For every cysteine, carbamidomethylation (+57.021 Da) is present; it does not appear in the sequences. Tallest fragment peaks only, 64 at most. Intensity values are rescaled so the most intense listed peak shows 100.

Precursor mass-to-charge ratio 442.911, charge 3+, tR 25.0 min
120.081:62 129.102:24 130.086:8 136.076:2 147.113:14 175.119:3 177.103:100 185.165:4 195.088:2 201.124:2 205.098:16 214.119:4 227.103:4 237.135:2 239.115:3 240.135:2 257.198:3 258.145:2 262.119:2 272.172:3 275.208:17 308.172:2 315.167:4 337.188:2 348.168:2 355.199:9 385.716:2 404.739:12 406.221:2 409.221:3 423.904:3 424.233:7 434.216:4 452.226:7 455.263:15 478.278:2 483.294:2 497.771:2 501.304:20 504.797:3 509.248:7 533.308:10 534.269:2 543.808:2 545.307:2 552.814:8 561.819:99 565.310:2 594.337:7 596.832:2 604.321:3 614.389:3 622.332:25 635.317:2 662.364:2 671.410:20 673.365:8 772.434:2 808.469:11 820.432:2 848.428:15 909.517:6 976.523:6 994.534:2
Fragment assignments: 120.081 imm F; 129.102 y(1)-H2O; 130.086 y(1)-NH3; 147.113 y(1); 177.103 a(2); 195.088 int(HG); 201.124 int(VT); 205.098 b(2); 214.119 int(GGV); 227.103 int(PE); 239.115 int(TH); 240.135 int(EK-H2O); 257.198 y(2)-H2O; 258.145 int(EK); 262.119 b(3); 275.208 y(2); 308.172 int(HGL); 315.167 int(GGVT); 337.188 int(PEK-H2O); 348.168 b(8)-H2O(2+); 355.199 int(PEK); 404.739 y(7)(2+); 409.221 int(THGL); 423.904 y(12)(3+); 455.263 y(8)(2+); 483.294 y(4)-H2O; 501.304 y(4); 504.797 y(9)(2+); 533.308 y(10)(2+); 552.814 y(11)-H2O(2+); 561.819 y(11)(2+); 614.389 y(5); 671.410 y(6); 808.469 y(7); 909.517 y(8)
Best candidate: GFGGVTHGLPEKK, 0.99
Mods: none; Formula: C60H95N17O17; Theoretical neutral mass: 1325.7092 Da; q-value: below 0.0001; From protein: Very long-chain specific acyl-CoA dehydrogenase, mitochondrial (Acadvl, G3GYA2); Protein's organism: Cricetulus griseus; Observed mass: 1325.711 Da; Stretches of unproven order: P10-E11

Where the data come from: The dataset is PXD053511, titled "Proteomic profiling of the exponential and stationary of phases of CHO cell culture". In terms of species, the sample is from Cricetulus griseus. Conditions of this sample: strain: CHO-K1GS (non-antibody producing); material: cell pellet; medium: CD FortiCHO with 4 mM L-glutamine; treatment: cycloheximide before harvest; dose: 100 µg/ml for 5 min; time: 96 h (exponential phase). The peptides come from proteins digested with trypsin. The mass spectrometer used was Orbitrap Eclipse, with HCD as the fragmentation method.